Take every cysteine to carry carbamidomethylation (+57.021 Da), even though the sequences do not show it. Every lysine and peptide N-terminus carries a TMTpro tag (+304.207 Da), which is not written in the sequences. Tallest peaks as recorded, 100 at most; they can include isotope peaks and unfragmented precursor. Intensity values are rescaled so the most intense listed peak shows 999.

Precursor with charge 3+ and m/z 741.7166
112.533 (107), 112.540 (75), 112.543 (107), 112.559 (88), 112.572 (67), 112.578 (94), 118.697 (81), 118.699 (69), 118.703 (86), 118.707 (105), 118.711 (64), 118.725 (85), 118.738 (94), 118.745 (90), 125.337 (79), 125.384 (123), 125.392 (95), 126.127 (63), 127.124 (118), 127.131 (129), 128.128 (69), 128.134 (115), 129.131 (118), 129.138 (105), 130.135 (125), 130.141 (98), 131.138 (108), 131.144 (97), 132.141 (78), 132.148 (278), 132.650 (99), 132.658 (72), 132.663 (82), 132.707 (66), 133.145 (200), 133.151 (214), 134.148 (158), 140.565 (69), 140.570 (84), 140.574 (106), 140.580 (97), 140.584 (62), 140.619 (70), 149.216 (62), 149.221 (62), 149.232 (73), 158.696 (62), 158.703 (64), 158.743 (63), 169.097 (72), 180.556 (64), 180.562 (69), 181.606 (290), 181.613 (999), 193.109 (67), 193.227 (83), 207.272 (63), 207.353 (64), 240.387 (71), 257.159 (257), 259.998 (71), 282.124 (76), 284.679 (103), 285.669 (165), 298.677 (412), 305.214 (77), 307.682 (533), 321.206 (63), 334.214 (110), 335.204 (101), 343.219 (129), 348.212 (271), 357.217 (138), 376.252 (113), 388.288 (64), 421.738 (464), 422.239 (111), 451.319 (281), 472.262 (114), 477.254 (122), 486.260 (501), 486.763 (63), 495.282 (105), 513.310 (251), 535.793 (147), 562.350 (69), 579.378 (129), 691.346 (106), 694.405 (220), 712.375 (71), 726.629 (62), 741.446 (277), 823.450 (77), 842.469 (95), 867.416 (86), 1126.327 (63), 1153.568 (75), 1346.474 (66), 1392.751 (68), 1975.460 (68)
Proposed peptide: AHTVEEVNTDEDQK
Match probability: 99%
Modifications: only the fixed ones | Molecular formula: C81[13C]14H153N21[15N]4O35 | Share of listed intensity explained: 51% | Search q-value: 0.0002 | Source protein: TIMELESS-interacting protein (TIPIN, Q9BVW5) | Protein positions: 236-249 | Residues the ladder does not order: N8-D10
Labelled peaks: [(307.682, "b3++"), (486.260, "b6++"), (421.738, "b5++"), (298.677, "b3-H2O++"), (451.319, "y1"), (132.148, "reporter"), (348.212, "b4-H2O++"), (257.159, "b2++"), (513.310, "b2"), (694.405, "y3"), (133.151, "reporter"), (133.145, "reporter"), (134.148, "reporter"), (535.793, "b7++"), (357.217, "b4++"), (579.378, "y2"), (127.131, "reporter"), (130.135, "reporter"), (477.254, "b6-H2O++"), (129.131, "reporter"), (127.124, "reporter"), (128.134, "reporter"), (376.252, "b1"), (422.239, "b5++ isotope"), (131.138, "reporter"), (691.346, "y9++"), (129.138, "reporter"), (130.141, "reporter"), (131.144, "reporter"), (842.469, "b5"), (132.141, "reporter"), (305.214, "intact tag"), (823.450, "y4"), (1153.568, "y7"), (128.128, "reporter"), (562.350, "y2-NH3"), (486.763, "b6++ isotope"), (126.127, "reporter")]

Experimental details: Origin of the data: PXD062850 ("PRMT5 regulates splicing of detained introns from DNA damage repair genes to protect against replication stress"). organism=Homo sapiens. The sample: material: Merkel cell carcinoma cells. Digestion: trypsin. The spectra come from Orbitrap Eclipse, and fragmentation was by HCD.